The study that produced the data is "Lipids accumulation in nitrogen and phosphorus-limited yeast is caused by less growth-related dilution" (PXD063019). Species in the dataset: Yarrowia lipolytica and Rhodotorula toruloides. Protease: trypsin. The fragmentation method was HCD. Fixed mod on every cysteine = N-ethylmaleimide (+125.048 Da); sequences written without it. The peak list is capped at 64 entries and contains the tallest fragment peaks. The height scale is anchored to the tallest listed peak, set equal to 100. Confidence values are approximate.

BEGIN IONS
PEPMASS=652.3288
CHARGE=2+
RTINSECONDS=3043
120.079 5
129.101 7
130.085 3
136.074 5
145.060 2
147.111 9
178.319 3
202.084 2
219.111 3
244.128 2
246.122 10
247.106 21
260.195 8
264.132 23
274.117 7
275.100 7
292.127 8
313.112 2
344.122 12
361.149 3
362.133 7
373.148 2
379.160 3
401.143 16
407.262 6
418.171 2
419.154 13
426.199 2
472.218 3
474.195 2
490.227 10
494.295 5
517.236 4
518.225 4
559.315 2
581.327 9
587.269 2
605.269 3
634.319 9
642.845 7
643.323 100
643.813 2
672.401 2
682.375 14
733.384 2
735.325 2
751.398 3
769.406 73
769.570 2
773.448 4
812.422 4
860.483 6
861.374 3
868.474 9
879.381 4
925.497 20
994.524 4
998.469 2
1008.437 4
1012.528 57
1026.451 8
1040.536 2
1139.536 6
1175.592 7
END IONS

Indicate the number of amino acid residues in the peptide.
It has 12 residues.

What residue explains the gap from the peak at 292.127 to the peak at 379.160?
The step is 87.033; serine (S) has residue mass 87.032 and matches it.

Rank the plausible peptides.
1. QYSGVSTSSFLK	0.99

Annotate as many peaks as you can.
147.111: y1, 260.195: y2, 407.262: y3, 494.295: y4, 581.327: y5, 682.375: y6, 769.406: y7, 868.474: y8, 925.497: y9, 1012.528: y10, 1175.592: y11, 292.127: b2, 379.160: b3, 129.101: y1-H2O, 130.085: y1-NH3, 751.398: y7-H2O, 994.524: y10-H2O, 274.117: b2-H2O, 275.100: b2-NH3, 361.149: b3-H2O, 362.133: b3-NH3, 418.171: b4-H2O, 419.154: b4-NH3, 517.236: b5-H2O, 518.225: b5-NH3, 879.381: b9-H2O, 1026.451: b10-H2O, 1139.536: b11-H2O, 264.132: a2, 643.323: prec-H2O 2+, 643.813: prec-NH3 2+, 145.060: SG internal, 244.128: SGV internal, 120.079: imm. F, 136.074: imm. Y

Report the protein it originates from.
Histidine biosynthesis trifunctional protein (AAT19DRAFT_11646, A0A2S9ZW91, Rhodotorula toruloides), residues 820 to 831; number of other genes with the same peptide: 3.

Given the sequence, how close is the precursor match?
Since the calculated m/z is 652.3301, the error works out to -1.9 ppm.

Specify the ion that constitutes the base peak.
For m/z 643.323, the assignment is prec-H2O 2+: the whole peptide after loss of water.